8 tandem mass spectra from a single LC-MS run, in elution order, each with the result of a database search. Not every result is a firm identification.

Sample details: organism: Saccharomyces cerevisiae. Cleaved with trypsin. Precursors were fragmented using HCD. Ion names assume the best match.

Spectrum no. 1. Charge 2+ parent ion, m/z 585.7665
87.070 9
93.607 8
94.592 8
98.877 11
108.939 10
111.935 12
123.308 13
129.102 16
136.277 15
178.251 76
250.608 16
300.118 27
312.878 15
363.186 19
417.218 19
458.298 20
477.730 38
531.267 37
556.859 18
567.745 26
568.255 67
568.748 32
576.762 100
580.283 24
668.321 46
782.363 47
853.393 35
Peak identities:
300.118,b3-H2O
417.218,y3
477.730,y8²⁺
531.267,y4
576.762,precursor-H2O²⁺
668.321,y5
782.363,y6
853.393,y7
ID: ESTANHNNQR 99%
Observed mass: 1169.518 Da

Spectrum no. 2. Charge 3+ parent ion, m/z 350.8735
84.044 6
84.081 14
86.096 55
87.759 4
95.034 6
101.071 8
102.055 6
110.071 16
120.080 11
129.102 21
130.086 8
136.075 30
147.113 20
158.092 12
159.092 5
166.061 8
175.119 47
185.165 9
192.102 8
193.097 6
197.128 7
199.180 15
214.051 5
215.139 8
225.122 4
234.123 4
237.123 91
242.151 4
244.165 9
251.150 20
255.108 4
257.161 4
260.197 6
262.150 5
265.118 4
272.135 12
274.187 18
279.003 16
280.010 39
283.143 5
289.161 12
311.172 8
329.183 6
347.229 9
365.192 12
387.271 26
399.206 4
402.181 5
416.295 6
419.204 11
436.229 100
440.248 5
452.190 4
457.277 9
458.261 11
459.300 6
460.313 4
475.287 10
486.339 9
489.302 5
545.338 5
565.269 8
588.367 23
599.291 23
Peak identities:
84.044,imm E-H2O
86.096,imm L/I
102.055,imm E
110.071,imm H
158.092,y1-NH3
175.119,y1
251.150,b2
257.161,y2-NH3
274.187,y2
365.192,b3
387.271,y3
419.204,b4-NH3
436.229,b4
452.190,internal-HNAE
486.339,y4
565.269,b5
ID: IHNAEVLVR 99%
Observed mass: 1049.599 Da

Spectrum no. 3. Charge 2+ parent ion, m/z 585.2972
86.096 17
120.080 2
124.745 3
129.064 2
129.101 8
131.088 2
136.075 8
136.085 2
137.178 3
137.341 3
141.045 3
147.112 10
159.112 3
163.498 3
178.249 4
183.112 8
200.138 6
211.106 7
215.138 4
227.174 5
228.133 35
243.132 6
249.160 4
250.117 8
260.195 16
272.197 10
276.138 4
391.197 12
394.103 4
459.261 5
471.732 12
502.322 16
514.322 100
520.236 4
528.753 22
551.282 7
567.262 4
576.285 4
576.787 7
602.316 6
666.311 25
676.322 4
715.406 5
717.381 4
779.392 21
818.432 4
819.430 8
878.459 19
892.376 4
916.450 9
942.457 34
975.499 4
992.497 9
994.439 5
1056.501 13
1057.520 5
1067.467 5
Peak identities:
86.096,imm L/I
129.101,y1-H2O
136.075,imm Y
147.112,y1
200.138,a2
211.106,b2-NH3
228.133,b2
276.138,internal-M(ox)K
391.197,b3
471.732,y7²⁺
520.236,y8-NH3²⁺
528.753,y8²⁺
551.282,y4
576.285,precursor-H2O²⁺
576.787,precursor-NH3²⁺
602.316,y5-CH4SO
666.311,y5
779.392,y6
878.459,y7-CH4SO
942.457,y7
992.497,y8-CH4SO
1056.501,y8
ID: INYLDEM(ox)KK 99%
Observed mass: 1168.580 Da

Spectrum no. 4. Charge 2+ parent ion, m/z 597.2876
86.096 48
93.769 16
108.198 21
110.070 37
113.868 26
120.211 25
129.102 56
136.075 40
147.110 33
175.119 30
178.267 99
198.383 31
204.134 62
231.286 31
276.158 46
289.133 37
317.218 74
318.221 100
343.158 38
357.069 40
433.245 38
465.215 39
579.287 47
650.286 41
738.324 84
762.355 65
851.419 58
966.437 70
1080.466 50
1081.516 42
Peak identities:
86.096,imm L/I
129.102,y1-H2O
147.110,y1
343.158,b3
465.215,y4
738.324,y6
851.419,y7
966.437,y8
1080.466,y9
ID: INDLC[+71.0371]VC[+71.0371]GSK 90%
Observed mass: 1192.561 Da

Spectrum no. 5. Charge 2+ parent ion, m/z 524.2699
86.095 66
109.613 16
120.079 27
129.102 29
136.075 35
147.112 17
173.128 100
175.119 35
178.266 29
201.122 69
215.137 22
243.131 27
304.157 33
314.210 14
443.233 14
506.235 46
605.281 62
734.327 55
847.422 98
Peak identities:
86.095,imm L/I
173.128,a2
175.119,y1
201.122,b2
215.137,internal-LE-CO
243.131,internal-LE
304.157,y2
314.210,b3
605.281,y5
734.327,y6
847.422,y7
ID: SILEVSDER 99%
Observed mass: 1046.525 Da

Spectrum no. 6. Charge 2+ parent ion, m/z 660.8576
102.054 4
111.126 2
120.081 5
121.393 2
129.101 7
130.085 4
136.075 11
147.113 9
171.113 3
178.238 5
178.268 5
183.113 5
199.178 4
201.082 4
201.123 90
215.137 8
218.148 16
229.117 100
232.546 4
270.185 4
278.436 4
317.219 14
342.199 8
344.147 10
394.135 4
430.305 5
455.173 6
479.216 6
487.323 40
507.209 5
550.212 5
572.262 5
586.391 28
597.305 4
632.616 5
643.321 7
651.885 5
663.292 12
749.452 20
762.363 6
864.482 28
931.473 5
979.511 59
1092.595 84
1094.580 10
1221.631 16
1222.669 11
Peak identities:
102.054,imm E
129.101,y1-H2O
130.085,y1-NH3
136.075,imm Y
147.113,y1
171.113,internal-GL
201.123,a2
218.148,y2
229.117,b2
317.219,y3
342.199,b3
344.147,internal-LDD
430.305,y4
487.323,y5
507.209,internal-LDDY
572.262,b5
586.391,y6
749.452,y7
864.482,y8
979.511,y9
1092.595,y10
1221.631,y11
ID: VELDDYVGLVAK 99%
Observed mass: 1319.701 Da

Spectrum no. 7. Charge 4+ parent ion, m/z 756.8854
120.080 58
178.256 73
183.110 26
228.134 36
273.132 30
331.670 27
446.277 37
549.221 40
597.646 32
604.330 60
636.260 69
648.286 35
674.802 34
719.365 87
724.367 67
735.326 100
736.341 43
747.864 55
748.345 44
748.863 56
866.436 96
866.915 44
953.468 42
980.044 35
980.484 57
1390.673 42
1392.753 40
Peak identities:
120.080,imm F
228.134,b2
446.277,y4
719.365,y7
866.436,y8
953.468,y9
1390.673,y25-NH3²⁺
ID: INSNQDIHLDSFHLPINLSFDSAASIR 60% / anything else 40%
Observed mass: 3023.512 Da

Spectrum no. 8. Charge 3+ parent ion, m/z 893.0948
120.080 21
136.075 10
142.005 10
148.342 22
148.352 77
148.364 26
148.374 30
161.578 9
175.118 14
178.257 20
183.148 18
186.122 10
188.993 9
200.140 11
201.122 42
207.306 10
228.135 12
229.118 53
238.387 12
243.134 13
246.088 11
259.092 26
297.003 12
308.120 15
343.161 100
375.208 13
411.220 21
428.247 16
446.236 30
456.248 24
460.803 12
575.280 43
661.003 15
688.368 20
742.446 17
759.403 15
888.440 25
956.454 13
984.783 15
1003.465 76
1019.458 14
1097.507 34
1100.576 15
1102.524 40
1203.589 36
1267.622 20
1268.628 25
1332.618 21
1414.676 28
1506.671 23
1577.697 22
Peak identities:
120.080,imm F
175.118,y1
200.140,internal-IN-CO
201.122,a2
228.135,internal-IN
229.118,b2
243.134,internal-LE
343.161,b3
411.220,internal-PIAE
428.247,a4
446.236,y4
456.248,b4
575.280,y5
688.368,y6
759.403,y7
888.440,y8
1003.465,y9
1100.576,b10
1102.524,y10
1203.589,y11
1332.618,y12
1506.671,y13
1577.697,y14
ID: DINIPIAESFAC[+71.0371]ETVDEALEAAER 90%
Observed mass: 2676.263 Da